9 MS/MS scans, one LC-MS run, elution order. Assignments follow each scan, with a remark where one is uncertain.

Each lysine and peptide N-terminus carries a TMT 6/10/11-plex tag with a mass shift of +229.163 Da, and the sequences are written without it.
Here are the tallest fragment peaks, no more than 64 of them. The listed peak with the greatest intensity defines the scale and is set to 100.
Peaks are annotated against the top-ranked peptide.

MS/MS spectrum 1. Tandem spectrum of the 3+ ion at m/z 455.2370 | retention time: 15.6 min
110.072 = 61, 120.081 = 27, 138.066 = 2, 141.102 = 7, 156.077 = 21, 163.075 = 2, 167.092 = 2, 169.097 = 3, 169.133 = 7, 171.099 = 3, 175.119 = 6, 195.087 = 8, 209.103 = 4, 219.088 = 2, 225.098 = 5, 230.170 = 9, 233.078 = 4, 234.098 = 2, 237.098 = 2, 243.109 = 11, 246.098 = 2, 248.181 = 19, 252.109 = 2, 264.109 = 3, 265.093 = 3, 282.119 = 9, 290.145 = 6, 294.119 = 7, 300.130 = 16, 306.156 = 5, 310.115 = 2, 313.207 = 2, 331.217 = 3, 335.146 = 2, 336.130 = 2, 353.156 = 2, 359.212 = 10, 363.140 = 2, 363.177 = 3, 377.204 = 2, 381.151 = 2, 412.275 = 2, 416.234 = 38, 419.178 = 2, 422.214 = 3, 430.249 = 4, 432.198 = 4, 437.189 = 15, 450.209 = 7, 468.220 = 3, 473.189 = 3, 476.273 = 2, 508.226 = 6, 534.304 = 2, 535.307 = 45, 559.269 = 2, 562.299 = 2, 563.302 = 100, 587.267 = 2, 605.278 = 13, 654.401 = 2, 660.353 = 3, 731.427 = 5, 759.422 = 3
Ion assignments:
- y1+ +H, 156.08
- y2+ +S, 243.11
- y3+ +G, 300.13
- y4+ +H, 437.19
- y5+ +A, 508.23
- y6+ +P, 605.28
- b1+ +E, 359.21
- b2+ +G, 416.23
- b3+ +F, 563.30
- b4+ +P, 660.35
- b5+ +V, 759.42
- y1-H2O+, 138.07
- y2-H2O+, 225.10
- y3-H2O+, 282.12
- y4-H2O+, 419.18
- y6-H2O+, 587.27
- a1+, 331.22
- a3+, 535.31
- a5+, 731.43
- internal PA-CO, 141.10
- internal HG-CO, 167.09
- internal PA, 169.10
- internal HG, 195.09
- internal AH, 209.10
- internal PAH, 306.16
- internal AHGS, 353.16
- internal PAHG, 363.18
- internal PAHGS, 450.21
- immonium H, 110.07
- immonium F, 120.08
- cleaved tag, 230.17
Candidate peptides:
1. EGFPVPAHGSH | near certain
Theoretical neutral mass: 1362.6883 Da; Cleavages seen: 10 of 10

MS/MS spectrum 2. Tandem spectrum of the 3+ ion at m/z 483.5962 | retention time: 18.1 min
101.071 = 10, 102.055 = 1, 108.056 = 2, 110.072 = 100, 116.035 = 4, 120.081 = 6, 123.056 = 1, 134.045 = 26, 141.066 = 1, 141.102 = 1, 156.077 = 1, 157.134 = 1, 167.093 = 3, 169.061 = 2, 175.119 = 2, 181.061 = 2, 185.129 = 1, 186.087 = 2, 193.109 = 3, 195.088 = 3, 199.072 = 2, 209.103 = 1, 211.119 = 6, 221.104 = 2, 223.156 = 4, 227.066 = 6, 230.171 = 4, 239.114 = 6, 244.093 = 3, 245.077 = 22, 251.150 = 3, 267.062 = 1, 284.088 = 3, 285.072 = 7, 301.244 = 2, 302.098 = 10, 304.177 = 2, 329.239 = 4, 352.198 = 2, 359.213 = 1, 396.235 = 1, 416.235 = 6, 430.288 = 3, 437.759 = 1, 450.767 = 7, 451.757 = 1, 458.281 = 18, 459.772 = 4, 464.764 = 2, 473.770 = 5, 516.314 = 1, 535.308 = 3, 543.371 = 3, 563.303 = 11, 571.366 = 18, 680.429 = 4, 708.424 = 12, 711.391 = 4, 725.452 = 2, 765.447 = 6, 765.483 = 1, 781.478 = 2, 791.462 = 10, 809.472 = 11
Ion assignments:
- y1+ +D, 134.05
- b1+ +V, 329.24
- b2+ +E, 458.28
- b3+ +L, 571.37
- b4+ +H, 708.42
- b5+ +T, 809.47
- b6++ +H, 473.77
- y1-H2O+, 116.04
- y2-H2O+, 244.09
- y2-NH3+, 245.08
- y3-NH3+, 302.10
- b5-H2O+, 791.46
- b5-H2O++, 396.24
- b6-H2O++, 464.76
- a1+, 301.24
- a2+, 430.29
- a3+, 543.37
- a4+, 680.43
- a5+, 781.48
- internal LA-CO, 157.13
- internal LA, 185.13
- internal GQ, 186.09
- internal HT-CO, 211.12
- internal HT-H2O, 221.10
- internal LH-CO, 223.16
- internal HT, 239.11
- internal LH, 251.15
- internal LHT, 352.20
- immonium Q, 101.07
- immonium E, 102.06
- immonium H, 110.07
- cleaved tag, 230.17
Candidate peptides:
1. VELHTHLAGQD | near certain
Theoretical neutral mass: 1447.7622 Da; Cleavages seen: 7 of 10

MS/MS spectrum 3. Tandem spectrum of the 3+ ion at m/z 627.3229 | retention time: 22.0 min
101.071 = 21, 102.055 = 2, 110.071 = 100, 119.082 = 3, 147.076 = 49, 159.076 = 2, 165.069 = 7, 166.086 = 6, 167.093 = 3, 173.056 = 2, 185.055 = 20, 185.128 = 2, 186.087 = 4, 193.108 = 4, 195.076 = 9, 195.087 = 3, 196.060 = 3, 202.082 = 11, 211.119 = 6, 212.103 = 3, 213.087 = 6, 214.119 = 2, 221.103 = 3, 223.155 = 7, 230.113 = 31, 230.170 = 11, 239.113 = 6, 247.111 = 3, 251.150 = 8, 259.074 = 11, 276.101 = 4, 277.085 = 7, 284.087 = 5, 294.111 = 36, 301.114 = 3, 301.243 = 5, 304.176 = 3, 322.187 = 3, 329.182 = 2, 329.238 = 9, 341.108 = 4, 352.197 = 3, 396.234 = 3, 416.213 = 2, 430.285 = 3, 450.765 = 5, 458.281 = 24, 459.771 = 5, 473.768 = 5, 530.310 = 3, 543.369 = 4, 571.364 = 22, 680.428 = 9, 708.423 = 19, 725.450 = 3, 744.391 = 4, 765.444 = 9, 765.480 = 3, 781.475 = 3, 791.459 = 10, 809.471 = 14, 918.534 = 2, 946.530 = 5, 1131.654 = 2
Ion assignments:
- y1+ +Q, 147.08
- y2+ +M[Oxidation], 294.11
- b1+ +V, 329.24
- b2+ +E, 458.28
- b3+ +L, 571.36
- b4+ +H, 708.42
- b5+ +T, 809.47
- b6+ +H, 946.53
- b6++, 473.77
- b7++ +L, 530.31
- b12++, 744.39
- y2-CH4SO+, 230.11
- y2-H2O+, 276.10
- y2-NH3+, 277.09
- y3-CH4SO+, 329.18
- b5-H2O+, 791.46
- b5-H2O++, 396.23
- a1+, 301.24
- a2+, 430.29
- a3+, 543.37
- a4+, 680.43
- a5+, 781.48
- a6+, 918.53
- internal DG, 173.06
- internal LA, 185.13
- internal GQ, 186.09
- internal HT-CO, 211.12
- internal HT-H2O, 221.10
- internal LH-CO, 223.16
- internal HT, 239.11
- internal VM[Oxidation], 247.11
- internal LH, 251.15
- internal GQD, 301.11
- internal HLA, 322.19
- internal LHT, 352.20
- immonium Q, 101.07
- immonium E, 102.06
- immonium H, 110.07
- cleaved tag, 230.17
Candidate peptides:
1. VELHTHLAGQDGVM[Oxidation]Q | near certain
Theoretical neutral mass: 1878.9461 Da; Cleavages seen: 10 of 14

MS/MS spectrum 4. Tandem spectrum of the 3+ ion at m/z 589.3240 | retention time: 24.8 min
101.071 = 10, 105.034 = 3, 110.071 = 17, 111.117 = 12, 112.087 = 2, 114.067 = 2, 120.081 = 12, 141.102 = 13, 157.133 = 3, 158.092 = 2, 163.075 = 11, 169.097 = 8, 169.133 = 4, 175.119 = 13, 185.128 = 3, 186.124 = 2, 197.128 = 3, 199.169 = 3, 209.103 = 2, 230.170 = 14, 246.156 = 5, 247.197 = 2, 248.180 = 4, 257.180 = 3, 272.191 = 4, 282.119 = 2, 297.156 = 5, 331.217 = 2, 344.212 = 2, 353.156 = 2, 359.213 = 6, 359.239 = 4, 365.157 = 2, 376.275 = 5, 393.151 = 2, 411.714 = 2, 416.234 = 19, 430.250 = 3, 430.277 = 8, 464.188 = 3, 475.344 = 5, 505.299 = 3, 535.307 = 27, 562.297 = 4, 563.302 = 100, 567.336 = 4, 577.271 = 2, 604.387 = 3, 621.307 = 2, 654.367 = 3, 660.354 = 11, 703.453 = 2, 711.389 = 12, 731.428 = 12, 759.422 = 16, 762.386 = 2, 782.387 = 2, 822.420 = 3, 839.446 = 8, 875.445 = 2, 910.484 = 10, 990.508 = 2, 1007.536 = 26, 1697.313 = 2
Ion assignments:
- y1+ +R, 175.12
- y2+ +A, 246.16
- y3+ +L, 359.24
- y4+ +A, 430.28
- y5+ +H, 567.34
- y6+ +S, 654.37
- y7+ +G, 711.39
- y8+ +Q, 839.45
- y9+ +A, 910.48
- y10+ +P, 1007.54
- b1+ +E, 359.21
- b2+ +G, 416.23
- b3+ +F, 563.30
- b4+ +P, 660.35
- b5+ +V, 759.42
- y1-NH3+, 158.09
- y8-NH3+, 822.42
- y8-NH3++, 411.71
- y10-NH3+, 990.51
- a1+, 331.22
- a3+, 535.31
- a5+, 731.43
- internal PA-CO, 141.10
- internal AL-CO, 157.13
- internal PA, 169.10
- internal PV-CO, 169.13
- internal AL, 185.13
- internal PV, 197.13
- internal HA, 209.10
- internal GSH, 282.12
- internal PAQ, 297.16
- internal GSHA, 353.16
- immonium Q, 101.07
- immonium H, 110.07
- immonium R-NH3, 112.09
- immonium F, 120.08
- cleaved tag, 230.17
Candidate peptides:
1. EGFPVPAQGSHALAR | likely

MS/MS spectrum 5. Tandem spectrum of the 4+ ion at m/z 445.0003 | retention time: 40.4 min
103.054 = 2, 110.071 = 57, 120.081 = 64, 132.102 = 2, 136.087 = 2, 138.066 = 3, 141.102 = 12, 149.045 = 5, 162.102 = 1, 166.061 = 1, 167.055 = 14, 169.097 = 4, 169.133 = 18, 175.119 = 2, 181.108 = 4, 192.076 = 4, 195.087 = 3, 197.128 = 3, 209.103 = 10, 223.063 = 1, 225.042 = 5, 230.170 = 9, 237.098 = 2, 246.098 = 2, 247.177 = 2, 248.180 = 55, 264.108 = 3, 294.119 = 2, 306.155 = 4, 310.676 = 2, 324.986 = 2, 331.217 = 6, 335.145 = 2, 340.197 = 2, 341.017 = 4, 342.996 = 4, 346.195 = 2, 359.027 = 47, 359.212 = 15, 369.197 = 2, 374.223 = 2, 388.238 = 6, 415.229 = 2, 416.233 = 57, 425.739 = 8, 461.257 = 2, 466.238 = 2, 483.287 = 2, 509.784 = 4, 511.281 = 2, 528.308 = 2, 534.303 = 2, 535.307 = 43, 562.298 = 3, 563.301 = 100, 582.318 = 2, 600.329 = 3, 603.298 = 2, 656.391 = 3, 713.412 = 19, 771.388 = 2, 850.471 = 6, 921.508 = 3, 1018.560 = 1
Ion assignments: -
Candidate peptides: no peptide assigned

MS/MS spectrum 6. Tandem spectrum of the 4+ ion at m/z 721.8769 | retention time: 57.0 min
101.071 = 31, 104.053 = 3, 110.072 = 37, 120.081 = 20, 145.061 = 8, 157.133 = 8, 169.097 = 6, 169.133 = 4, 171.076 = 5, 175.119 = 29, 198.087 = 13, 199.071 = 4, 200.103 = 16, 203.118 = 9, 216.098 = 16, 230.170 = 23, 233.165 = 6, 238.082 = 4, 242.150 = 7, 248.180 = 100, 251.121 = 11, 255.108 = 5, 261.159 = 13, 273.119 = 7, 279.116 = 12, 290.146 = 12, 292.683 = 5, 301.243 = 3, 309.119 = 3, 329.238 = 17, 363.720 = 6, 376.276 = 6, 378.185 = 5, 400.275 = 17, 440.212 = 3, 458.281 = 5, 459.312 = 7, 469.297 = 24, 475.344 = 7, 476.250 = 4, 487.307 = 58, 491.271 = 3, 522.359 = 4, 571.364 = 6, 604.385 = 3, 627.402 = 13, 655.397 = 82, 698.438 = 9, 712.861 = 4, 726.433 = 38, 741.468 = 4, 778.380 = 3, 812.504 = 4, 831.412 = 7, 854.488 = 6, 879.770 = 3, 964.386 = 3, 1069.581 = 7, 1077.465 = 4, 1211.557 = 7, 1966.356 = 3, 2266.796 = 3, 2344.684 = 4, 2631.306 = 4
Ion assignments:
- y13++, 712.86
- y14++ +M, 778.38
- b1+ +V, 329.24
- b2+ +A, 400.28
- b3+ +S, 487.31
- b5+ +PA, 655.40
- b6+ +A, 726.43
- b7+ +Q, 854.49
- b10+ +SGA, 1069.58
- b3-H2O+, 469.30
- a1+, 301.24
- a3+, 459.31
- a5+, 627.40
- a6+, 698.44
- internal SG, 145.06
- internal PA, 169.10
- internal QS-H2O, 198.09
- internal AQ, 200.10
- internal QS, 216.10
- internal IF-CO, 233.17
- internal GAI, 242.15
- internal FM-CO, 251.12
- internal QSG-H2O, 255.11
- internal IF, 261.16
- internal QSG, 273.12
- internal FM, 279.12
- internal FMV, 378.19
- internal IFMV, 491.27
- immonium Q, 101.07
- immonium M, 104.05
- immonium H, 110.07
- immonium F, 120.08
- cleaved tag, 230.17
Candidate peptides:
1. VASPAAQSGAIFMVIENHGASDDRLV | very likely
Theoretical neutral mass: 2883.4752 Da; Cleavages seen: 9 of 25

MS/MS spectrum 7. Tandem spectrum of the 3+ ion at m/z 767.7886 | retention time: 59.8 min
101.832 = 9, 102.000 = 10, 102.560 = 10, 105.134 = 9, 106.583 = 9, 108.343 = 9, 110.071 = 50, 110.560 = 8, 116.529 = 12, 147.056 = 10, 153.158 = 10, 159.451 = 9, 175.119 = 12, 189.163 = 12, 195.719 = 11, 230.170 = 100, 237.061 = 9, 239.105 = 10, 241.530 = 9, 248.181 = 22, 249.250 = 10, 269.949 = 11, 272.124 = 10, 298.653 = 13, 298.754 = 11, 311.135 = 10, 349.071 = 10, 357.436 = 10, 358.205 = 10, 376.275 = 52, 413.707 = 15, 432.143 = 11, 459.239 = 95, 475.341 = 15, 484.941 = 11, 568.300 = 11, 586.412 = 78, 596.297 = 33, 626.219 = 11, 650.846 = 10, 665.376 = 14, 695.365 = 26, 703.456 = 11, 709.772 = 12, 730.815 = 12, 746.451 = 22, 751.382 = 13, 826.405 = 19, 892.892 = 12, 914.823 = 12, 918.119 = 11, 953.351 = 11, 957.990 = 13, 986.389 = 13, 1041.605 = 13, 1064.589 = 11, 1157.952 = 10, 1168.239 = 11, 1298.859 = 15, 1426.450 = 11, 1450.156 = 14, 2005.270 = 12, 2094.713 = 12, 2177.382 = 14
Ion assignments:
- y1+ +K, 376.28
- y3+ +PL, 586.41
- b3+ +GGD, 459.24
- b4+ +H, 596.30
- b4++, 298.65
- b5+ +V, 695.37
- b6+ +M, 826.41
- b6++, 413.71
- a4+, 568.30
- immonium H, 110.07
- cleaved tag, 230.17
Candidate peptides:
1. GGDHVMLM[Oxidation]GLTKPLK with an M+1 precursor | likely

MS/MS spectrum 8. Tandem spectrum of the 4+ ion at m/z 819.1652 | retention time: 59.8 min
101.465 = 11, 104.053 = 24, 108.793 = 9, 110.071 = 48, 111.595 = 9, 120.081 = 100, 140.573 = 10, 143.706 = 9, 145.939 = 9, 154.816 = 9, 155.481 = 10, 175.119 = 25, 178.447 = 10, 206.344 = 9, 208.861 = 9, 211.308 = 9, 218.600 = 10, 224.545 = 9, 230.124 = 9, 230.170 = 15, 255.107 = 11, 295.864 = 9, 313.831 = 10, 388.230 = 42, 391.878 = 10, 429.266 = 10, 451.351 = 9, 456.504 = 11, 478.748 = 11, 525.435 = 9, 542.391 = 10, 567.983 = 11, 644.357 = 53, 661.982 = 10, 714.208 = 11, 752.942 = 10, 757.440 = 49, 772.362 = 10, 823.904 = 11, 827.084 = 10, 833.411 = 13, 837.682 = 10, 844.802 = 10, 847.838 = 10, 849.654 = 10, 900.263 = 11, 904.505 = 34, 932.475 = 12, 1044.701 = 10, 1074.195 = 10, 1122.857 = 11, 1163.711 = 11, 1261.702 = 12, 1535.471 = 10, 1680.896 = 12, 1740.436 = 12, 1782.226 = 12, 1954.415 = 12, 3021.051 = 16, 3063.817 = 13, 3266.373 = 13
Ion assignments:
- y1+ +R, 175.12
- y4+ +AAA, 388.23
- y9+, 833.41
- y10+ +V, 932.48
- y17++, 823.90
- b2+ +AQ, 429.27
- b5+ +SGA, 644.36
- b6+ +I, 757.44
- b7+ +F, 904.51
- immonium M, 104.05
- immonium H, 110.07
- immonium F, 120.08
- cleaved tag, 230.17
Candidate peptides:
1. AQSGAIFMVIENHGASDDRLVSAATDAAAR | very likely
Theoretical neutral mass: 3272.6411 Da; Cleavages seen: 9 of 29

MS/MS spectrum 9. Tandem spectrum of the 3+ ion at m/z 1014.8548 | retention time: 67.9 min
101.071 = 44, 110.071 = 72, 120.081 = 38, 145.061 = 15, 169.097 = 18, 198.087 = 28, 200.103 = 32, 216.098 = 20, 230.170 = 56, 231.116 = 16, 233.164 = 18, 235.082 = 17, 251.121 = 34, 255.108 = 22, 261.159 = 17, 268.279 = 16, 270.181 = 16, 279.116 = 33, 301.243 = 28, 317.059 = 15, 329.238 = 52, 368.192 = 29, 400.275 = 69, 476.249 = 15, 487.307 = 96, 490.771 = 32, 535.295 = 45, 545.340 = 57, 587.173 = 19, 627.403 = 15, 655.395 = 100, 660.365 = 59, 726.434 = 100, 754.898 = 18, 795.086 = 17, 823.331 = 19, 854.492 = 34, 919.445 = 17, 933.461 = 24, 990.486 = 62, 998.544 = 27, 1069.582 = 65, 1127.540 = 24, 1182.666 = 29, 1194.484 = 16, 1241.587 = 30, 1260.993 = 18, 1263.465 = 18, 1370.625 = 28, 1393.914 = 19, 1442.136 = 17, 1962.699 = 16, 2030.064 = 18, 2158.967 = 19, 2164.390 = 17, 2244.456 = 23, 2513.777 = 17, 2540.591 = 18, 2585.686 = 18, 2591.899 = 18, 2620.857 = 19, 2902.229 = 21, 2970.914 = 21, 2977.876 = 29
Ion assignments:
- y5+, 545.34
- y6+ +D, 660.37
- y9+ +ASD, 933.46
- y10+ +G, 990.49
- y11+ +H, 1127.54
- y12+ +N, 1241.59
- y13+ +E, 1370.63
- b1+ +V, 329.24
- b2+ +A, 400.28
- b3+ +S, 487.31
- b5+ +PA, 655.40
- b6+ +A, 726.43
- b7+ +Q, 854.49
- b9+ +SG, 998.54
- b10+ +A, 1069.58
- b11+ +I, 1182.67
- a1+, 301.24
- a5+, 627.40
- internal SG, 145.06
- internal PA, 169.10
- internal QS-H2O, 198.09
- internal AQ, 200.10
- internal QS, 216.10
- internal MV, 231.12
- internal IF-CO, 233.16
- internal FM-CO, 251.12
- internal IF, 261.16
- internal FM, 279.12
- internal PAAQ, 368.19
- immonium Q, 101.07
- immonium H, 110.07
- immonium F, 120.08
- cleaved tag, 230.17
Candidate peptides:
1. VASPAAQSGAIFMVIENHGASDDRLVSA | near certain
Theoretical neutral mass: 3041.5443 Da; Cleavages seen: 16 of 27

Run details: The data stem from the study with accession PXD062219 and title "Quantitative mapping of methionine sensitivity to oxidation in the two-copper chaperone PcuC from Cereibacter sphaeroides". The material is from Cereibacter sphaeroides. Sample conditions: material: purified recombinant protein (PcuC). The enzyme used for digestion was trypsin. MS/MS acquired on Q Exactive.